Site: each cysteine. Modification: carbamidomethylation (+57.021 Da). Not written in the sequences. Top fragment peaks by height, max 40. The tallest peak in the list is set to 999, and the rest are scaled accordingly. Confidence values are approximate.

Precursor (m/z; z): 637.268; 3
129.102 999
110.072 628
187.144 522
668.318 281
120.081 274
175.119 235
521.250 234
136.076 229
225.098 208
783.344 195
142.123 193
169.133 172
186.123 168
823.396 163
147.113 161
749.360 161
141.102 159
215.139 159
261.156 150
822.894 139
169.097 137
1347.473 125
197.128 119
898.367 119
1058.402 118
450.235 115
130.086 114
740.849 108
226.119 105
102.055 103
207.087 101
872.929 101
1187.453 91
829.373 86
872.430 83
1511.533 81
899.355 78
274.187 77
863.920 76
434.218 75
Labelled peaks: 175.119 y1, 274.187 y2, 434.218 y3, 521.250 y4, 668.318 y5, 783.344 y6, 898.367 y7, 1058.402 y8, 1187.453 y9, 1347.473 y10, 215.139 b2, 197.128 b2-H2O, 187.144 a2, 450.235 internal-TGKY, 102.055 imm E, 120.081 imm F, 136.076 imm Y
First choice: ITGKYCECDDFSCVR (99%)
Mods: only the fixed ones
Formula: C78H120N22O28S3
Monoisotopic mass: 1908.7805 Da
Protein: Integrin beta-3 (ITGB3, P05106)
Location: 542-556
Species: Homo sapiens
Measured neutral mass: 1908.782 Da
Stretches of unproven order: I1-T2, G3-Y5

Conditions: Sample origin: Homo sapiens. Conditions of this sample: material: peripheral blood mononuclear cells; treatment: inflammatory stimulation plus dexamethasone; extract: cytoplasmic proteins. Protease: trypsin. Fragmentation type: HCD.